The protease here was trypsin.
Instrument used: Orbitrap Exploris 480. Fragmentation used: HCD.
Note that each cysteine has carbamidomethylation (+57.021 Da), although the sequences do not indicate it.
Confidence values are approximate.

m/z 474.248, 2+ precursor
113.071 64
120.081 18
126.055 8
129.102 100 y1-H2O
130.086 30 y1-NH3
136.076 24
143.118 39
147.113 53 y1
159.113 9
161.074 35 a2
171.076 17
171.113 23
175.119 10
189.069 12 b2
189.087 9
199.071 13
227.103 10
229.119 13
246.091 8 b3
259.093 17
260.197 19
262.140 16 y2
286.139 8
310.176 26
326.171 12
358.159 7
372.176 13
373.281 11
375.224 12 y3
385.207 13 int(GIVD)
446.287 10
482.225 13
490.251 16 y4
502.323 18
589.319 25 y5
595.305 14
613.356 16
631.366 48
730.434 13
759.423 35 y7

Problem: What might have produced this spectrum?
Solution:
1. GMGIVDIDK: high, 99%

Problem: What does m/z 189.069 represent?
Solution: m/z 189.069 is assigned as b2, that is, the first 2 residues (GM), charge 1+.

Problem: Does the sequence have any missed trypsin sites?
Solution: It has none.

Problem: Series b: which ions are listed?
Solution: b2 and b3.